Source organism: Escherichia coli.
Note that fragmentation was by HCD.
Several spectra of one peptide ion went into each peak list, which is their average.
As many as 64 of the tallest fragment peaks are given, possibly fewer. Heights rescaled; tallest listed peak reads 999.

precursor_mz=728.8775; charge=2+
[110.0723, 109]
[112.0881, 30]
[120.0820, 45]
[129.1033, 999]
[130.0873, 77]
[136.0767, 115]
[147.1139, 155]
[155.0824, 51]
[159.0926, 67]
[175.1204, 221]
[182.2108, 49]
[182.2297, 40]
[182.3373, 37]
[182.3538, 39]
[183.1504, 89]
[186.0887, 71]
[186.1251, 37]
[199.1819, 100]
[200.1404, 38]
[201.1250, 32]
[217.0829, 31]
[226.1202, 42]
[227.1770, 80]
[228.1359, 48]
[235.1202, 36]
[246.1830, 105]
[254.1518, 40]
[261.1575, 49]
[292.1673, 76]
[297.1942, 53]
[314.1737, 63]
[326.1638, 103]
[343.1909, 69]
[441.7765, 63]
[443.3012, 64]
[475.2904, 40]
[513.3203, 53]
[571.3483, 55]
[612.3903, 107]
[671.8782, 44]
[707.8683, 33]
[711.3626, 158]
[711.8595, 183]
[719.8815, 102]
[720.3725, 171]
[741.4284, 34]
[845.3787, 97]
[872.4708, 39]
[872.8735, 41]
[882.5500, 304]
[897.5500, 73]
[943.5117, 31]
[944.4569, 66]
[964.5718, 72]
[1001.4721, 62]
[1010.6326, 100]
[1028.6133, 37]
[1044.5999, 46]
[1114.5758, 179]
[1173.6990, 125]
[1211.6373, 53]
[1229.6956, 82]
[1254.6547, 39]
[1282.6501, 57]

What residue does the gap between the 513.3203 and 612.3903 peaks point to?
Gap 99.0700: valine (V), residue mass 99.0684.

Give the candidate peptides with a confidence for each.
- WRGNAMEVGPLAR (99%)

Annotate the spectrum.
112.0881  immonium R-NH3
159.0926  immonium W
175.1204  y1
254.1518  int VGP
326.1638  b2-NH3
343.1909  b2
513.3203  y5
612.3903  y6
719.8815  parent-H2O^2+
720.3725  parent-NH3^2+
741.4284  y7
845.3787  b7
872.4708  y8
943.5117  y9
944.4569  b8
1001.4721  b9
1114.5758  y11
1254.6547  a12
1282.6501  b12

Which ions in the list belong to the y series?
y1, y5, y6, y7, y8, y9 and y11.

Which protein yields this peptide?
Hydrogenase-1 large chain (hyaB, P0ACD8), residues 403 to 415.

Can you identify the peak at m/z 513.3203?
At m/z 513.3203 the ion is y5, which denotes the last 5 residues (GPLAR), charge 1+.

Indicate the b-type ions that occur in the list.
b2, b7, b8, b9 and b12.